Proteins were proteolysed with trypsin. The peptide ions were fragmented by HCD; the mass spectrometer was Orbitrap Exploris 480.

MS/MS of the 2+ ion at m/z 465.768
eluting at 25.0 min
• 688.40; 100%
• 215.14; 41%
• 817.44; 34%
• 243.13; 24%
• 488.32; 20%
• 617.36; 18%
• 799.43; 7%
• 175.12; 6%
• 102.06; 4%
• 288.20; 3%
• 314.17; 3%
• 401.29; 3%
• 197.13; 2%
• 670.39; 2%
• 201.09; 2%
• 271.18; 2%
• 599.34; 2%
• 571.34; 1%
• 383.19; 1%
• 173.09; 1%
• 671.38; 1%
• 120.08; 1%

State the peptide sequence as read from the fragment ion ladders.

Taking the precursor at m/z 465.768 with its charge of 2+, we get a neutral mass of 929.521 Da.

Reading from the C-terminal end, the y series starts at water plus a proton (19.018):
y1 175.12: +156.10 = R
y2 288.20: +113.08 = L/I
y3 401.29: +113.09 = L/I
y4 488.32: +87.03 = S
y5 617.36: +129.04 = E
y6 688.40: +71.04 = A
y7 817.44: +129.04 = E
Whole peptide (MH+) minus the last y ion: 113.09 = L/I

b ladder, starting at 1.007 for a proton, read from the N-terminus:
b2 243.13: +242.12 = a gap that may be E + L/I, or K + N (this step gives no order)
b3 314.17: +71.04 = A

LEAESILR, calculated mass 929.518 Da, is the peptide that was matched. Note that the steps do not separate L from I.

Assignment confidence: 0.99
Peak identities: 102.06 E immonium; 173.09 int(EA-CO); 175.12 y1; 201.09 int(EA); 215.14 a2; 243.13 b2; 271.18 y2-NH3; 288.20 y2; 314.17 b3; 401.29 y3; 488.32 y4; 617.36 y5; 670.39 y6-H2O; 688.40 y6; 799.43 y7-H2O; 817.44 y7